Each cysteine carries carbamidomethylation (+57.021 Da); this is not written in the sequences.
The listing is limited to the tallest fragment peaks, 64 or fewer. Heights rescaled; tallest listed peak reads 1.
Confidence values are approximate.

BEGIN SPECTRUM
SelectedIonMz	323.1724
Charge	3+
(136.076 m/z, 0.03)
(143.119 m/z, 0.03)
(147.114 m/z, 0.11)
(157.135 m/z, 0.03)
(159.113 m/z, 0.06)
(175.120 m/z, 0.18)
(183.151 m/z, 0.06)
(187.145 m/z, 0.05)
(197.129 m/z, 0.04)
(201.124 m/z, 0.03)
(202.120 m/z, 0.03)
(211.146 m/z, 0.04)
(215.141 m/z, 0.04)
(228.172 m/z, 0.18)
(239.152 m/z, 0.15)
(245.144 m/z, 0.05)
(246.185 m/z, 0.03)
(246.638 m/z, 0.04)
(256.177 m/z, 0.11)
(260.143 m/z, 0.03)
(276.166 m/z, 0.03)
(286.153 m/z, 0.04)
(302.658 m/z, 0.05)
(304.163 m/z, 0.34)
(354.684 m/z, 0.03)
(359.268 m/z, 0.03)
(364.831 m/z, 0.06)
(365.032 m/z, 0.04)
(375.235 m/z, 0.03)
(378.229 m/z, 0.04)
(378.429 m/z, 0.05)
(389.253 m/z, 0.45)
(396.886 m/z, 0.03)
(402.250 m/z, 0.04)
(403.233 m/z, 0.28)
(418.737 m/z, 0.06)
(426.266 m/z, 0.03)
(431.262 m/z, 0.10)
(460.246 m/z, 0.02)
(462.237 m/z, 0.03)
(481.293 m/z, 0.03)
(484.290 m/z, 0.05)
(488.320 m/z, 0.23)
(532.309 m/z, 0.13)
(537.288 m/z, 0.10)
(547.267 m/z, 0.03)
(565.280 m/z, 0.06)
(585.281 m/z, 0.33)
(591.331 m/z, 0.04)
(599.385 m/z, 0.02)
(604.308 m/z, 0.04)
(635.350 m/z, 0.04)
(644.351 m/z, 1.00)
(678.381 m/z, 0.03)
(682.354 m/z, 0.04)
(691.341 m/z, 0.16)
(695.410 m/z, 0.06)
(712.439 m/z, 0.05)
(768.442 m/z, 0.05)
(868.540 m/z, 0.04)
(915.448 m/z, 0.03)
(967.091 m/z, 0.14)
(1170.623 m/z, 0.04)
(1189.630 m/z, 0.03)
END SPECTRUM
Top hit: MKGTFVER (0.99)
PTMs: none | Molecular formula: C42H70N12O12S | Explained intensity: 22% | Backbone bonds with an ion: 5 of 7 | Source protein: U1 small nuclear ribonucleoprotein A (SNRPA, P09012) | Residues: 97-104 | Taxon: Homo sapiens | Precursor neutral mass: 966.495 Da
Explained peaks:
304.163  y2+
403.233  y3+
175.120  y1+
691.341  y6-NH3+
537.288  a5+
565.280  b5+
418.737  y7++
286.153  y2-H2O+
202.120  y3++
547.267  b5-H2O+
260.143  b2+

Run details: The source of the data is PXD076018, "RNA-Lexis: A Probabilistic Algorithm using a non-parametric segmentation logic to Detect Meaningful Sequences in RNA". The sample was prepared from Homo sapiens. Protein digestion was performed with trypsin. The instrument in this experiment was Orbitrap Exploris 480. Fragments with a clear isotope pattern were recalculated as singly charged ions.